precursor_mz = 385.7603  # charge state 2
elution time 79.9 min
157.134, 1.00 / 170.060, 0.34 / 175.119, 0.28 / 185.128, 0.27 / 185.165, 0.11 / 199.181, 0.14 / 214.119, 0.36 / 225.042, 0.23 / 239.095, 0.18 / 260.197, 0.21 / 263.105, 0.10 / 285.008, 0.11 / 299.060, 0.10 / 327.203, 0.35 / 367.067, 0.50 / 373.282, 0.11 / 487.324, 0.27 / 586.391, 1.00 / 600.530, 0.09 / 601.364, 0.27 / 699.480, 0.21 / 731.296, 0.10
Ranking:
1) ALVNLIK - almost certain
Mods: none; Cleavages seen: 5 of 6; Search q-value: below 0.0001; Order not fixed by the main ion series: I6-K7
Fragment annotation:
y2: 260.20
y3: 373.28
y4: 487.32
y5: 586.39
y6: 699.48
b2: 185.13
a2: 157.13
int. VN: 214.12
int. LVN: 327.20

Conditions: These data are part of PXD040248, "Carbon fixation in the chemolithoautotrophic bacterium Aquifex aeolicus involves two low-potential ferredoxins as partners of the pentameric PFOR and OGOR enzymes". The material is from Aquifex aeolicus. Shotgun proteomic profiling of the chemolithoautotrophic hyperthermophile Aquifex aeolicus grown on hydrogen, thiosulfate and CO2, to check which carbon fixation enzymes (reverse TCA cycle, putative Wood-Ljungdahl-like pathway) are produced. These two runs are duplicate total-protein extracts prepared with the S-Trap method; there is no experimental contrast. The digest was prepared with trypsin. The peptide ions were fragmented by HCD; the mass spectrometer was Q Exactive.